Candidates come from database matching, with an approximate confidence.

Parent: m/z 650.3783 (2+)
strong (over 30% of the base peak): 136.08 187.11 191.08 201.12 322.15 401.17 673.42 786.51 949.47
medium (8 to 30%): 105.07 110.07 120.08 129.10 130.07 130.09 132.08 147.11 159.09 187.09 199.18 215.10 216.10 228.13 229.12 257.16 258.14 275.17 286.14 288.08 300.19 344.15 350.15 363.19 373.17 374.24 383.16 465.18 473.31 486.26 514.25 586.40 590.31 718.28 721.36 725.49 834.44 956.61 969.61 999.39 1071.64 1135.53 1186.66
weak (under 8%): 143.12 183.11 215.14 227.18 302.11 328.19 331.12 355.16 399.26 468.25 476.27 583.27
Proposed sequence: IDDGLISLVVQK (0.99)
Modified residues: none; Share of listed intensity explained: 42%; Cleavages seen: 11 of 11; Stretches of unproven order: none
What each peak is:
y1-H2O 129.10
y1-NH3 130.09
y1 147.11
a2 201.12
b2 229.12
y2-H2O 257.16
y2-NH3 258.14
y2 275.17
int DGL 286.14
int DDG 288.08
int SLV 300.19
b3 344.15
a4 373.17
y3 374.24
b4-H2O 383.16
int SLVV 399.26
b4 401.17
y4 473.31
a5 486.26
b5 514.25
y5 586.40
y6 673.42
y7 786.51
y9 956.61
y10 1071.64
y11 1186.66

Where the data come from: The sample under study is from Homo sapiens. Sample details: run type: fraction series; strain: Hep3B; material: cells; health: hepatocellular carcinoma; method: Q Exactive, data-dependent LC-MS/MS; fraction: fraction 11. Ions fragmented via HCD.